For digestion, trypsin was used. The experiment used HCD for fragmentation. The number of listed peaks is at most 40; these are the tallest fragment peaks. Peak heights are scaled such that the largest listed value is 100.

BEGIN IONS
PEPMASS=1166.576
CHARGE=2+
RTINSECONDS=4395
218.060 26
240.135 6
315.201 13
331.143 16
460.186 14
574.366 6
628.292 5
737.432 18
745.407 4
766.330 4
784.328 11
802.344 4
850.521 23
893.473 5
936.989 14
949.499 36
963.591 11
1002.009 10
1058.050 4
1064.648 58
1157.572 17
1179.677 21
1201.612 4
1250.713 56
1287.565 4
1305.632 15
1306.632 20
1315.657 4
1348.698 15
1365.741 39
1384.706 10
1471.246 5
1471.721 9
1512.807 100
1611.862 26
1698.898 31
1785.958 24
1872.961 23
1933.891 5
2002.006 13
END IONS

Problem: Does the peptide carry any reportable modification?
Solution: Yes: carbamidomethylation on C2.

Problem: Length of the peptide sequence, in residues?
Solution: 21 residues in total.

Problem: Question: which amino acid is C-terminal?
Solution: Lysine, symbol K.

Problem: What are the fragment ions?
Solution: b2 at 218.060 | b3 at 331.143 | b4 at 460.186 | y5 at 574.366 | y6 at 737.432 | b8-H2O at 802.344 | y7 at 850.521 | y16 2+ at 893.473 | y17 2+ at 936.989 | y8 at 963.591 | y19 2+ at 1058.050 | y9 at 1064.648 | precursor-H2O 2+ at 1157.572 | y10 at 1179.677 | y11 at 1250.713 | y12-NH3 at 1348.698 | y12 at 1365.741 | y13 at 1512.807 | y14 at 1611.862 | y15 at 1698.898 | y16 at 1785.958 | y17 at 1872.961 | y18 at 2002.006

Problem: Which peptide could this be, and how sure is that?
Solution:
- GC(+57.02)IESSSVFDADTLLYRGTLK (prob. 0.99)

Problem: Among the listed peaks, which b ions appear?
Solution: b2, b3 and b4.